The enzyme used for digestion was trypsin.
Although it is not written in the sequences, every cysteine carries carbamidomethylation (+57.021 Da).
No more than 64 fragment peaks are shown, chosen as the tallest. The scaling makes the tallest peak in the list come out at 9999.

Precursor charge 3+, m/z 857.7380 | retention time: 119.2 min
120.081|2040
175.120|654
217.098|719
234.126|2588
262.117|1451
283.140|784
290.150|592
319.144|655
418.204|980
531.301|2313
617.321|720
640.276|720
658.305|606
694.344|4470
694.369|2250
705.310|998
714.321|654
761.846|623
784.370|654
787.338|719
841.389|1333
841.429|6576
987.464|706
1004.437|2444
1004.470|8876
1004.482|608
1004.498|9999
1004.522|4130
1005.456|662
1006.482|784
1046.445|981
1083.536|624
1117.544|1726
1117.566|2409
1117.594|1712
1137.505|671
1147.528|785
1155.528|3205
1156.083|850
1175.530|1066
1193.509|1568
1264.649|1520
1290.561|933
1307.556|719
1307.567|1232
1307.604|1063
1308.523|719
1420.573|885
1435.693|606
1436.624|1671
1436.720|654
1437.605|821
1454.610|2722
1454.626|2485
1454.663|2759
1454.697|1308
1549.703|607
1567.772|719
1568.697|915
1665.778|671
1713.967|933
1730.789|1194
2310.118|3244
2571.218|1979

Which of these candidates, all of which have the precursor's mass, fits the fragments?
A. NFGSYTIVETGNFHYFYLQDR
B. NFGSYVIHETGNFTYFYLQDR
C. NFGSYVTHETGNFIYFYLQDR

Candidate C.

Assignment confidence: secure
Annotated peaks: {"y1": 175.120, "y2": 290.150, "y3": 418.204, "y5": 694.344, "y6": 841.429, "y7": 1004.482, "y8": 1117.566, "y9": 1264.649, "y11": 1435.693, "y13": 1665.778, "y17^2": 1083.536, "y19": 2310.118, "y19^2": 1155.528, "b2": 262.117, "b3": 319.144, "b11": 1193.509, "b12": 1307.567, "b13": 1454.626, "b14^2": 784.370, "b15": 1730.789, "y7-NH3": 987.464, "b11-H2O": 1175.530, "b12-NH3": 1290.561, "b13-H2O": 1436.624, "b13-NH3": 1437.605, "b14-H2O": 1549.703, "a2": 234.126, "F immonium": 120.081}